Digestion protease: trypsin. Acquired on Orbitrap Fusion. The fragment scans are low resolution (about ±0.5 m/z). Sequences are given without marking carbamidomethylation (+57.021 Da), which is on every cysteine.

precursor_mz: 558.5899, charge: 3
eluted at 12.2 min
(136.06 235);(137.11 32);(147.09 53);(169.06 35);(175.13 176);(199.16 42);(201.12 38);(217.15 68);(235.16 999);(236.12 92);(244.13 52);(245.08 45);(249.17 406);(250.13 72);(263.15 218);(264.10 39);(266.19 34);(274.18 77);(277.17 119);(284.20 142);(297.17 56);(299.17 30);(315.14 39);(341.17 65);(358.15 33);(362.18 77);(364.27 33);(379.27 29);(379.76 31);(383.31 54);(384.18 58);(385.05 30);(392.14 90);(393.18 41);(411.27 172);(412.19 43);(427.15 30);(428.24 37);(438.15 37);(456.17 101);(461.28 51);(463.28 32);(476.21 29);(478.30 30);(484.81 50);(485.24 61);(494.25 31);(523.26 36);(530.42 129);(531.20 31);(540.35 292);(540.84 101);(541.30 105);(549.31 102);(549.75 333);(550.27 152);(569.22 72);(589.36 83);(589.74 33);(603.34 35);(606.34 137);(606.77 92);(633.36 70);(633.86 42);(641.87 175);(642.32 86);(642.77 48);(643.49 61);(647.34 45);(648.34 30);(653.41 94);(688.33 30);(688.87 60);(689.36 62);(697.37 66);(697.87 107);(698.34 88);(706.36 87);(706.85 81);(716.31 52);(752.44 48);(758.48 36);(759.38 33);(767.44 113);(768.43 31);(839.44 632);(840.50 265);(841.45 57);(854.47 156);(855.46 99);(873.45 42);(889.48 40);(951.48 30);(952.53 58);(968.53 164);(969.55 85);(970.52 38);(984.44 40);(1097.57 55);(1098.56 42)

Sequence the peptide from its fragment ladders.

The precursor has m/z 558.5899 and charge 3+, which gives a neutral mass of 1672.748 Da.

Stepping through the y ions from the C-terminus, beginning from water plus a proton (19.018):
y1 175.13: +156.11 = R
y2 274.18: +99.05 = V
y3 411.27: +137.09 = H
y4 540.35: +129.08 = E
y5 653.41: +113.06 = L/I
y6 767.44: +114.03 = N
y7 854.47: +87.03 = S
y8 968.53: +114.06 = N
y9 1097.57: +129.04 = E
From the last y ion up to MH+: 576.19 = unidentified residues

From a start of one proton (1.007), the b ions read from the N-terminal end:
b2 263.15: +262.14 = perhaps D + F, or D + M(+15.99), or M + M, or V + Y (order unknown)
b3 392.14: +128.99 = E
b4 463.28: +71.14 = A

Joining the ladders at b 463.28 and y 1097.57: 113.91 = N

Sequence with mass gaps: <gap 262.14>EANENSNLEHVR. Each L may be isoleucine.

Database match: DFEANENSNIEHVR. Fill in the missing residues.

Gap 262.14 -> DF (262.095)
Calculated mass 1672.744 Da; observed 1672.748 Da.

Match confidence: 99%
Ions assigned:
m/z 175.13: y1 +R
m/z 274.18: y2 +V
m/z 411.27: y3 +H
m/z 540.35: y4 +E
m/z 653.41: y5 +I
m/z 767.44: y6 +N
m/z 854.47: y7 +S
m/z 968.53: y8 +N
m/z 484.81: y8²⁺
m/z 1097.57: y9 +E
m/z 549.75: y9²⁺
m/z 606.34: y10²⁺ +N
m/z 641.87: y11²⁺ +A
m/z 263.15: b2 +DF
m/z 392.14: b3 +E
m/z 463.28: b4 +A
m/z 523.26: y4-NH3
m/z 688.33: b6-H2O
m/z 235.16: a2
m/z 364.27: a3
m/z 706.36: b6 or y12²⁺
m/z 412.19: y3 M+1
m/z 768.43: y6 M+1
m/z 855.46: y7 M+1
m/z 969.55: y8 M+1
m/z 1098.56: y9 M+1